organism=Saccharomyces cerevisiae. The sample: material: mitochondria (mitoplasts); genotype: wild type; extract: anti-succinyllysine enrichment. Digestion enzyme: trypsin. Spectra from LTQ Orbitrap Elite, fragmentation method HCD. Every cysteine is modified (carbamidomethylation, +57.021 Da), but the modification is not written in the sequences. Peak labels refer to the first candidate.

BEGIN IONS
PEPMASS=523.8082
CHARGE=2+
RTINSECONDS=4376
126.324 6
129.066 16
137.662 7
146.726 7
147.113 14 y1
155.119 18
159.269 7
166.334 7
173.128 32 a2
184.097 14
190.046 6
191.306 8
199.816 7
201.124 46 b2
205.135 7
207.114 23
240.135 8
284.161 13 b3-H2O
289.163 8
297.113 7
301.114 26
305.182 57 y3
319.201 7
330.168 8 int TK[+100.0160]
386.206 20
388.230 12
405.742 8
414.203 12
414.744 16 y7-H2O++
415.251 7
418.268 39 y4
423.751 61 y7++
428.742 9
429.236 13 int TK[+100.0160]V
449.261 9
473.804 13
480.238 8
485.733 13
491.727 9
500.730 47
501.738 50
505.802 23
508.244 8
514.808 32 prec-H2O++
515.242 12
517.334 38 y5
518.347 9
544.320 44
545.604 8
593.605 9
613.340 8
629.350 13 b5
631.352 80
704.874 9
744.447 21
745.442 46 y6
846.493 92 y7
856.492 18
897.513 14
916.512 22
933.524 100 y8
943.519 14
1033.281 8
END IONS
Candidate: LSTK[+100.0160]VISAK
Reliability: 0.99
Competing matches: none found
Calculated mass: 1045.6019 Da
Precursor error: -0.1 ppm
Explained intensity: 46%
Protein's organism: Saccharomyces cerevisiae
Measured neutral mass: 1045.602 Da
Looks chimeric with: GAGDLSGVVNR (2+, m/z 522.78): b2 129.07, y2 289.16, b4 301.11, y3 388.23, y5 544.32, y6 631.35